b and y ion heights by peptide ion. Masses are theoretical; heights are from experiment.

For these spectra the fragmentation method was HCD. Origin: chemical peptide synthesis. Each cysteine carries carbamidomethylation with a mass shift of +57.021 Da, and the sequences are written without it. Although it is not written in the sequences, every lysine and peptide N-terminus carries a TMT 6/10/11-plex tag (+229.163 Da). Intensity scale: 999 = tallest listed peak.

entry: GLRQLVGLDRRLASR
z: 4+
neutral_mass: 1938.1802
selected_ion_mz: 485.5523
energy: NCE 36
m_z: [175.119,253.496,262.151,278.692,287.192,301.690,333.188,342.721,379.741,399.263,400.276,446.272,446.612,448.798,522.307,533.850,556.377,560.019,571.841,589.030,591.364,602.373,628.383,669.414,953.609]
ab: [130,70,20,160,20,150,40,40,819,40,60,110,20,40,20,60,50,20,10,230,999,60,10,10,10]
label: ["y1","y6+++","y2","b3++","b1","y5++","y3","b4++","y6++","b5++","b2","y4","b10+++","b6++","y9++","b8++","b3","b13+++","y10++","b14+++","b9++","y5","y11++","b10++","b7"]

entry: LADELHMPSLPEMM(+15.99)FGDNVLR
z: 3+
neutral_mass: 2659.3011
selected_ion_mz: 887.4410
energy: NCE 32
m_z: [175.119,288.203,343.254,414.291,454.756,501.314,520.276,529.318,568.802,612.318,616.341,658.361,662.805,668.860,673.363,719.347,771.445,781.908,811.389,820.431,847.428,876.910,908.504,967.467,1039.544,1098.507,1227.550,1324.602,1336.713,1437.687,1524.719,1621.771,1752.812]
ab: [40,10,30,10,999,120,300,100,30,150,20,190,170,80,50,30,639,30,90,60,20,20,300,30,200,40,30,320,20,20,20,170,20]
label: ["y1","y2","b1","b2","b6++","y4","b7++","b3","b8++","b9++","y5","b4","y11++","b10++","y6","y12++","b5","b12++","y14++","y7","b13++","y15++","b6","y8","b7","y9","y10","y11","b10","y12","y13","y14","y15"]

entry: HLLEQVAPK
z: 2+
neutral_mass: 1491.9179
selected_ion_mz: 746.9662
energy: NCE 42
m_z: [361.724,367.229,376.276,425.753,473.328,480.313,544.366,593.397,643.434,722.440,771.493,850.498,900.535,949.567,1013.619,1020.604,1126.703]
ab: [10,939,310,10,999,519,270,220,60,220,40,230,40,80,30,40,20]
label: ["b4++","b1","y1","b5++","y2","b2","y3","b3","y4","b4","y5","b5","y6","b6","y7","b7","y8"]

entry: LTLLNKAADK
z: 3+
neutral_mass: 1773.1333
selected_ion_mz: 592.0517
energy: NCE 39
m_z: [343.254,376.276,444.302,491.303,495.821,552.843,557.386,562.340,571.389,606.908,609.385,633.377,642.426,665.927,670.470,699.940,716.450]
ab: [538,999,307,154,77,230,384,230,230,154,230,230,77,154,154,461,384]
label: ["b1","y1","b2","y2","y5++","y6++","b3","y3","b6++","b7++","y7++","y4","b8++","y8++","b4","b9++","y9++"]

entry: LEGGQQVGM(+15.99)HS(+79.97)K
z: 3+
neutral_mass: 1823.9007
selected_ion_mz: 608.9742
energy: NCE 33
m_z: [340.670,343.254,376.276,414.188,442.699,472.297,492.233,529.318,543.274,586.340,620.291,641.824,648.802,677.313,680.333,714.398,725.323,741.834,827.368,842.457,884.390,941.525,983.458,998.547,1145.582]
ab: [999,160,400,180,569,300,220,160,360,340,30,150,20,70,120,519,30,30,30,709,130,320,30,200,110]
label: ["y3++","b1","y1","y4++","y5++","b2","y6++","b3","y2","b4","y8++","b10++","y9++","y10++","y3","b5","b11++","y11++","y4","b6","y5","b7","y6","b8","b9"]

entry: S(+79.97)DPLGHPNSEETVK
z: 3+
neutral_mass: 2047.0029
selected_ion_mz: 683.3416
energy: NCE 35
m_z: [376.276,397.169,458.710,475.344,507.236,512.195,564.258,566.806,576.392,663.846,672.295,705.434,722.332,768.915,779.354,834.477,916.413,921.509,1035.552,1132.605]
ab: [999,130,140,370,30,539,70,330,559,30,40,410,110,110,300,170,100,360,180,290]
label: ["y1","b1","b6++","y2","b7++","b2","b8++","y8++","y3","y10++","b10++","y4","b4","y12++","b5","y5","b6","y6","y7","y8"]